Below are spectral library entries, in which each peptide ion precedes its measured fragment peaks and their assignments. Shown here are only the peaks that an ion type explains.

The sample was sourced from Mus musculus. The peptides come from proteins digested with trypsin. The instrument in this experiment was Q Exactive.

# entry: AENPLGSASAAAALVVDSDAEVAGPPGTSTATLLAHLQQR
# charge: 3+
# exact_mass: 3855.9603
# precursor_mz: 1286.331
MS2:
173.092|6 (a2)
175.118|6 (y1)
201.087|12 (b2)
268.164|6 (PLG internal)
303.176|4 (y2)
315.128|16 (b3)
325.186|6 (NPL internal)
353.181|4 (PPGT internal)
412.179|10 (b4)
431.236|8 (y3)
497.271|6 (a5)
508.235|4 (b5-NH3)
513.263|4 (PLGSAS internal)
525.264|4 (b5)
544.315|11 (y4)
582.287|5 (b6)
669.320|7 (b7)
681.377|22 (y5)
723.337|5 (b8-NH3)
740.353|5 (b8)
752.414|24 (y6)
797.419|9 (y15²⁺)
865.490|12 (y7)
969.457|4 (b11)
1079.627|8 (y9)
1251.702|5 (y11)
1317.169|11 (y26²⁺)
1338.744|7 (y12)
1593.868|11 (y15)
1594.836|16 (y33²⁺)
1638.311|4 (y34²⁺)
1690.921|100 (y16)
1747.935|49 (y17)
1818.997|12 (y18)
1918.034|8 (y19)
2435.199|13 (y24)
2534.253|14 (y25)
2817.436|16 (y28)
2959.494|13 (y30)
3188.611|18 (y33)
3332.648|34 (y35)
Probability: 99%